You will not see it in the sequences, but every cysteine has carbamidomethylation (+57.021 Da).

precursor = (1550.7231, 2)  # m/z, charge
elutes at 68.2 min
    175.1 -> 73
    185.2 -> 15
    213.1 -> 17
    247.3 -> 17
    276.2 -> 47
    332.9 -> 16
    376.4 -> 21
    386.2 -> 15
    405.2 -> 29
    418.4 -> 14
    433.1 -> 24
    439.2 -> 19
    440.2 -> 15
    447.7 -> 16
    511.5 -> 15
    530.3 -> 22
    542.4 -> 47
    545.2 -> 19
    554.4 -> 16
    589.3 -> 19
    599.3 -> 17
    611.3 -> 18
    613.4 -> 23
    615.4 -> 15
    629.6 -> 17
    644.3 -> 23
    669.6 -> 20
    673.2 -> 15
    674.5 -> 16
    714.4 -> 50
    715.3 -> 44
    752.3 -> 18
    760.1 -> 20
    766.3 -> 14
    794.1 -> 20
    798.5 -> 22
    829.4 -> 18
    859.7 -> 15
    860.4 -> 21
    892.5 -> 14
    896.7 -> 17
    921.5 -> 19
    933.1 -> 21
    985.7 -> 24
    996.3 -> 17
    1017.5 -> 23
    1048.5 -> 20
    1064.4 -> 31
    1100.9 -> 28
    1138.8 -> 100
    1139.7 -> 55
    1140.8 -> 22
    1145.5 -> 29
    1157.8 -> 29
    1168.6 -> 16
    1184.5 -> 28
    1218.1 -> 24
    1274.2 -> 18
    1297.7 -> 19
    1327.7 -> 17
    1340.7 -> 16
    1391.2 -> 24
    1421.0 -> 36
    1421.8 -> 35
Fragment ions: y1 +R 175.1, y2 +T 276.2, y3 +E 405.2, y4 +H 542.4, y5 +A 613.4, y6 +T 714.4, y7 +D 829.4, y11 1184.5, y12 +I 1297.7, y28 2+ 1391.2, b8 752.3, b11 +VNV 1064.4
Best candidate: GFDGASCGVNVAIGAQSPDIAQGVDTAHETR (prob. 0.99)
PTMs: only the fixed ones | Elemental formula: C128H202N40O48S | Calculated mass: 3099.4316 Da | Explained intensity: 26% | Precursor neutral mass: 3099.432 Da

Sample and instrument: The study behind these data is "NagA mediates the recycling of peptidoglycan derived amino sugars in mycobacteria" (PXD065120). This sample is of Mycolicibacterium smegmatis origin. Sample details: material: whole cells; medium: Middlebrook 7H9; time: mid-exponential phase (OD600 0.8); genotype: wild type. Protease: trypsin. MS/MS acquired on Orbitrap Fusion. MS2 resolution: low (0.5 m/z tolerance).